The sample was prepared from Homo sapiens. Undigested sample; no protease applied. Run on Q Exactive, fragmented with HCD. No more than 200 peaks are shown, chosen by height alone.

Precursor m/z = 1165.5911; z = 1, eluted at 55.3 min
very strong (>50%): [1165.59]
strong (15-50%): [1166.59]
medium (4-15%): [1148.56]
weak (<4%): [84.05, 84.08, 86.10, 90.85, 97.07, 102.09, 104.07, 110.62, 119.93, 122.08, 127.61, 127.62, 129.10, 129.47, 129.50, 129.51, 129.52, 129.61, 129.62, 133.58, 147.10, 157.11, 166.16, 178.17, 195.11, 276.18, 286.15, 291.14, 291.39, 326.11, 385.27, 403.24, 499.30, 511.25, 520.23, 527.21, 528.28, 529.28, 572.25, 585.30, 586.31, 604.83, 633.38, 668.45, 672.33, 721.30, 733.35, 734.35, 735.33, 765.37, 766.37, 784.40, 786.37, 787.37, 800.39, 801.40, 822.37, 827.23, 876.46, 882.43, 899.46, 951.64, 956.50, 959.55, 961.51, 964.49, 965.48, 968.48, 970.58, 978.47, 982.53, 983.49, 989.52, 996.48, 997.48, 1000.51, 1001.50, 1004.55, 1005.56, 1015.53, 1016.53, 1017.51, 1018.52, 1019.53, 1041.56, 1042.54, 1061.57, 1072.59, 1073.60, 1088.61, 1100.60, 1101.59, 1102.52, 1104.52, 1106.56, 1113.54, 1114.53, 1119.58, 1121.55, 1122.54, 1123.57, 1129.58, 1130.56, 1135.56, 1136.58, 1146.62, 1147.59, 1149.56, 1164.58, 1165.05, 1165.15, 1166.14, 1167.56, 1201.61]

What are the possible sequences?
REIEGSQVTF
Certainty: very high

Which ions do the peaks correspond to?
1165.59	precursor
1166.59	precursor isotope
1148.56	precursor-NH3
528.28	b4
1147.59	precursor-H2O
1149.56	precursor-NH3 isotope
1000.51	b9
882.43	b8-NH3
899.46	b8
286.15	b2
529.28	b4 isotope
800.39	b7
585.30	b5
86.10	immonium L/I
672.33	b6
983.49	b9-NH3
801.40	b7 isotope
84.05	immonium E-H2O

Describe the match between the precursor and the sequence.
The calculated m/z equals 1165.5848; accordingly, the error equals +5.4 ppm.

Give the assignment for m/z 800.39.
The annotation at m/z 800.39 is b7, which stands for the first 7 residues (REIEGSQ), charge 1+.

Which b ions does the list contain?
b2, b4, b5, b6, b7, b8 and b9.